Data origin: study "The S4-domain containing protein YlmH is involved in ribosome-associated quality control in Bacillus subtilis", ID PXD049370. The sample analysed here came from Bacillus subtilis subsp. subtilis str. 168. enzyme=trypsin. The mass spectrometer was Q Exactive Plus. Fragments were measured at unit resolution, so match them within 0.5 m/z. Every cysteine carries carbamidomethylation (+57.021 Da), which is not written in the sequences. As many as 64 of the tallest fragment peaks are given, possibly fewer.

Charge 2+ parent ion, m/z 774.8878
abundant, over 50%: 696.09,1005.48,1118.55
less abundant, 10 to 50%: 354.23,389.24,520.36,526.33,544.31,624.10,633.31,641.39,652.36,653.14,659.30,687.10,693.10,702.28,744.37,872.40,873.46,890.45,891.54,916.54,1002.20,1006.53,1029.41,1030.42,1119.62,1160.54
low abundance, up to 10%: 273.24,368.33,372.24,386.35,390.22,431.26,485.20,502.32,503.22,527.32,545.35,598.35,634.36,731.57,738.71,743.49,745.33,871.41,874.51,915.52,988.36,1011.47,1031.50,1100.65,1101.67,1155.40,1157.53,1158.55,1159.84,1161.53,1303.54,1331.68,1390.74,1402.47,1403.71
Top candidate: SASGKLDQEIMGNAK
Posterior probability: 99%
Lower-ranked matches: -
Chemical formula: C63H109N19O24S
Mass error: -0.2 ppm
Bond coverage: 11 of 14
Protein's organism: Bacillus subtilis
Neutral mass: 1547.761 Da
What each peak is: 1118.55 is y10, 1005.48 is y9, 696.09 is y13++, 659.30 is b7, 520.36 is y5, 890.45 is y8, 873.46 is y8-NH3, 1029.41 is b10, 1006.53 is y9 iso1, 1119.62 is y10 iso1, 633.31 is y6, 389.24 is y4, 652.36 is y12++, 544.31 is b6, 1030.42 is b10 iso1, 1160.54 is b11, 526.33 is b6-H2O, 916.54 is b9, 641.39 is b7-H2O, 872.40 is y8-H2O, 744.37 is y7-H2O, 624.10 is y11++, 891.54 is y8 iso1, 874.51 is y8-NH3 iso1, 503.22 is y5-NH3 or y9++, 634.36 is y6 iso1, 1161.53 is b11 iso1, 545.35 is b6 iso1, 1331.68 is b13, 431.26 is b5, 1101.67 is y10-NH3, 731.57 is y14++, 372.24 is y4-NH3, 988.36 is y9-NH3, 1011.47 is b10-H2O, 1390.74 is y13, 502.32 is y5-H2O, 1100.65 is y10-H2O, 390.22 is y4 iso1